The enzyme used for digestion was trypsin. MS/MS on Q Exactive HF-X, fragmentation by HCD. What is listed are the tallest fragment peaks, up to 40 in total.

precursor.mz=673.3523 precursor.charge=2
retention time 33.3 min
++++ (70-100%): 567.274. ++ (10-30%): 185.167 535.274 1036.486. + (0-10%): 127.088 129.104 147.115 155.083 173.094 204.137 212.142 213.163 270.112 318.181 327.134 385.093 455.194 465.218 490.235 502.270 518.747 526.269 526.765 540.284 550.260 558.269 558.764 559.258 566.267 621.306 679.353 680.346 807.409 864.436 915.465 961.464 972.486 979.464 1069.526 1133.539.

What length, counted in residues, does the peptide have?
13 residues in total.

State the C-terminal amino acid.
K, that is, lysine.

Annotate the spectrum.
147.115 [y1], 204.137 [y2], 318.181 [y3], 465.218 [y4], 566.267 [y5], 679.353 [y6], 807.409 [y7], 864.436 [y8], 979.464 [y9], 490.235 [y9^2], 1036.486 [y10], 518.747 [y10^2], 1133.539 [y11], 567.274 [y11^2], 213.163 [b2], 129.104 [y1-18], 502.270 [y5-64], 915.465 [y9-64], 972.486 [y10-64], 535.274 [y11-64^2], 558.269 [y11-18^2], 558.764 [y11-17^2], 185.167 [a2], 127.088 [internal-PG-28], 155.083 [internal-PG], 270.112 [internal-PGN[Deamidated]], 327.134 [internal-PGN[Deamidated]G], 455.194 [internal-PGN[Deamidated]GQ]

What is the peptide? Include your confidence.
LVPGN[Deamidated]GQITM[Oxidation]NGK, probability 99%

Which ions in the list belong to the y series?
y1, y2, y3, y4, y5, y6, y7, y8, y9, y10 and y11.